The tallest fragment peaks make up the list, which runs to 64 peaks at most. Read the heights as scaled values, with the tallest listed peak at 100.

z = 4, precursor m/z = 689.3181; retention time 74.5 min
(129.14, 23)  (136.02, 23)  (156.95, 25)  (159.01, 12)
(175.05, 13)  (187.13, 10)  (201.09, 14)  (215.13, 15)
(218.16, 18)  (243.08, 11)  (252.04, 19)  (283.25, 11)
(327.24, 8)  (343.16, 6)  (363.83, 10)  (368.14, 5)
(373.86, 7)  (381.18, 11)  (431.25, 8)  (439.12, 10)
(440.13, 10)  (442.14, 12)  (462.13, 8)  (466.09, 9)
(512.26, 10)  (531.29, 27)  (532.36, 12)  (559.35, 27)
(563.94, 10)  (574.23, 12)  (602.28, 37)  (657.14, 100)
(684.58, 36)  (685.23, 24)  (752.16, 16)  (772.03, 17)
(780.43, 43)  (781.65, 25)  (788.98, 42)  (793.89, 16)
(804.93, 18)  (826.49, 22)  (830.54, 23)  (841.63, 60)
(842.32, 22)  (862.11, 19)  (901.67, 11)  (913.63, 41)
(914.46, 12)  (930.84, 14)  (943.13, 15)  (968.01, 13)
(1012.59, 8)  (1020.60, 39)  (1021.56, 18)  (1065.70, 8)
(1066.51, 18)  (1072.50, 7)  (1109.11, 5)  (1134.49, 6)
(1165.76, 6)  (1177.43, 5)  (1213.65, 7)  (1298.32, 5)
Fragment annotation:
mz,ion
218.16,y2+
531.29,y5+
602.28,y6+
830.54,y8+
1065.70,y19++
252.04,b2+
381.18,b3+
512.26,b4+
752.16,b12++
780.43,b13++
862.11,b14++
913.63,b15++
1020.60,b17++
129.14,y1-H2O+
201.09,y2-NH3+
1177.43,y11-H2O+
136.02,imm. Y
532.36,y5+ iso1
Candidates:
  NHEMLEGNERYEGYCVDLAAEIAK [confident, 99%]
PTMs: none
Elemental formula: C117H180N32O41S2
Calculated monoisotopic mass: 2753.2425 Da
Precursor error: +0.3 ppm
Backbone bonds with an ion: 13 of 23
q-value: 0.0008
Protein: Glutamate receptor 2 (Gria2, P23819)

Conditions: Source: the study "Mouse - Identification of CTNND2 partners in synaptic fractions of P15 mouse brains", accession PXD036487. The analysed material came from Mus musculus. Sample conditions: strain: Swiss; material: brain synaptic membrane fraction; time: postnatal day 15. Digestion was done with trypsin. MS2 spectra: HCD, acquired on Orbitrap Fusion. Fragment m/z values are accurate only to about 0.5.